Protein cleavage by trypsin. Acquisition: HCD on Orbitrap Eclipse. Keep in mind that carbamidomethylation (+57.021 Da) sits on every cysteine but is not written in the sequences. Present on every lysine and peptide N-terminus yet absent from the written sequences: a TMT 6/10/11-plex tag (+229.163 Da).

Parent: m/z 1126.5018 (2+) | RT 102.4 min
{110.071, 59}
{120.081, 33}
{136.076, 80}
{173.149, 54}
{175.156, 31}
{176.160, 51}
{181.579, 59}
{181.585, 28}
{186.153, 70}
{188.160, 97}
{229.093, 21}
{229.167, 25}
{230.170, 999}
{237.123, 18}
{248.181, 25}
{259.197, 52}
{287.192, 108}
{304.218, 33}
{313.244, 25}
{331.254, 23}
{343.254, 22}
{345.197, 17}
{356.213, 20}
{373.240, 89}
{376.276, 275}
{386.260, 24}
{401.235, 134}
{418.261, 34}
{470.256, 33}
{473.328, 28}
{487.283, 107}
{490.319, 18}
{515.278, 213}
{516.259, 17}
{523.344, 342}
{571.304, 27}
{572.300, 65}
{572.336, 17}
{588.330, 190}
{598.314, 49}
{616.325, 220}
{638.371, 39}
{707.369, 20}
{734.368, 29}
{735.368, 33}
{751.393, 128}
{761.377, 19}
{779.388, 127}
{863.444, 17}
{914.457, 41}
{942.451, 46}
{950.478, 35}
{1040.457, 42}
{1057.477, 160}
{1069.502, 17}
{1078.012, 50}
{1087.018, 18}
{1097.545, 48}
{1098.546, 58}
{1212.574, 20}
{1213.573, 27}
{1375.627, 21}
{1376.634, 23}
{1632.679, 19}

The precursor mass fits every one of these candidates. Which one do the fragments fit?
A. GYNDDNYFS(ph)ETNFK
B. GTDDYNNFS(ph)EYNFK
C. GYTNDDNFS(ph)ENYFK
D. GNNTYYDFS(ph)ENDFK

GNNTYYDFS(ph)ENDFK, candidate D. Ion matches (b and y): 3 for A, 3 for B, 3 for C and 10 for D.

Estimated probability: 99%
Interpreted peaks: 376.276 is y1, 523.344 is y2, 638.371 is y3, 287.192 is b1, 401.235 is b2, 515.278 is b3, 616.325 is b4, 779.388 is b5, 942.451 is b6, 1057.477 is b7, 863.444 is y5-H2O, 950.478 is y6-H3PO4, 1097.545 is y7-H3PO4, 1212.574 is y8-H3PO4, 1375.627 is y9-H3PO4, 598.314 is b4-H2O, 761.377 is b5-H2O, 1040.457 is b7-NH3, 259.197 is a1, 373.240 is a2, 487.283 is a3, 588.330 is a4, 751.393 is a5, 914.457 is a6, 229.093 is internal-NN, 120.081 is imm F, 136.076 is imm Y, 230.170 is cleaved tag, 1098.546 is y7-H3PO4 iso1, 1213.573 is y8-H3PO4 iso1, 1376.634 is y9-H3PO4 iso1